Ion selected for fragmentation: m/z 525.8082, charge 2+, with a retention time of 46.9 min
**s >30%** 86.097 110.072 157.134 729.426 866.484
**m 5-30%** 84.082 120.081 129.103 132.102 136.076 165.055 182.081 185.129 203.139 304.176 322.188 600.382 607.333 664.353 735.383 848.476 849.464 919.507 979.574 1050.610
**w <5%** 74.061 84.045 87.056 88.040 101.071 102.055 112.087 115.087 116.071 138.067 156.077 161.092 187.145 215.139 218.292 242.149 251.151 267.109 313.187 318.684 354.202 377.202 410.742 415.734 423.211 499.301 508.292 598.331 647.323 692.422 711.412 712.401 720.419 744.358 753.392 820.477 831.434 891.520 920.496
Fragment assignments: 132.10 (y1), 203.14 (y2), 600.38 (y5), 729.43 (y6), 866.48 (y7), 979.57 (y8), 185.13 (b2), 322.19 (b3), 607.33 (b5), 720.42 (b6), 848.48 (b7), 919.51 (b8), 313.19 (y3-H2O), 711.41 (y6-H2O), 712.40 (y6-NH3), 849.46 (y7-NH3), 304.18 (b3-H2O), 415.73 (b7-H2O(2+)), 157.13 (a2), 692.42 (a6), 820.48 (a7), 891.52 (a8), 1050.61 (precursor), 242.15 (int IQ), 251.15 (int LH), 267.11 (int HE), 423.21 (int HER), 84.05 (immonium E-H2O), 86.10 (immonium L/I), 101.07 (immonium Q), 102.06 (immonium E), 110.07 (immonium H), 112.09 (immonium R-NH3)
Best match: ALHERIQAL
ID confidence: firm
Chemical formula: C46H79N15O13 | Bonds covered: 8 of 8 | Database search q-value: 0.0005 | Protein: Golgin subfamily A member 3 (GOLGA3, Q08378) | Position in protein: 1039-1047 | Protein's organism: Homo sapiens | Measured neutral mass: 1049.602 Da

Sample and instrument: This one is from Homo sapiens. Sample details: extract: MHC class I immunoprecipitated peptides. Peptides analyzed as is, no protease digest. Instrument of acquisition: orbitrap.